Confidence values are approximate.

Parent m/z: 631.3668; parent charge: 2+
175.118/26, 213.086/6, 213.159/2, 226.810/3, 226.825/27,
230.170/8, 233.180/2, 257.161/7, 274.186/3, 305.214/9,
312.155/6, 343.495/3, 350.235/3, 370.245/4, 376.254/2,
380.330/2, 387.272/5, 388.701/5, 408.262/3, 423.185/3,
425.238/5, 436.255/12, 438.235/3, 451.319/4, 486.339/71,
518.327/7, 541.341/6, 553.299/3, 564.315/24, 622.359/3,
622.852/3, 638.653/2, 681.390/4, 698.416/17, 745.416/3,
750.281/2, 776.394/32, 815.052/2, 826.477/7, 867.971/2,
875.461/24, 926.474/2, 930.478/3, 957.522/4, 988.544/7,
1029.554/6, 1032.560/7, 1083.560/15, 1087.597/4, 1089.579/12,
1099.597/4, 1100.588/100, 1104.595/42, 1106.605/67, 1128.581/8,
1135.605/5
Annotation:
* 175.118 = y1 +R
* 274.186 = y2 +V
* 387.272 = y3 +I
* 486.339 = y4 +V
* 698.416 = y6 +PD
* 826.477 = y7 +Q
* 436.255 = b1 +(tmtpro)-M
* 564.315 = b2 +Q
* 776.394 = b4 +PD
* 875.461 = b5 +V
* 988.544 = b6 +I
* 257.161 = y2-NH3
* 370.245 = y3-NH3
* 681.390 = y6-NH3
* 408.262 = a1
* 622.359 = prec-H2O^2+
* 622.852 = prec-NH3^2+
* 312.155 = PDV internal
* 425.238 = PDVI internal
* 305.214 = intact tag
Proposed sequence: (tmtpro)-MQPDVIVR (prob. 99%)
Mods: a TMTpro tag on the N-terminus
Calculated mass: 1260.7185 Da
Mass error: +0.4 ppm
Matched intensity: 42%
Cleavages seen: 6 of 7
Observed mass: 1260.719 Da
Residues whose order the peaks leave open: P3-D4

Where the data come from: For digestion, trypsin was used. Instrument | Orbitrap Fusion Lumos.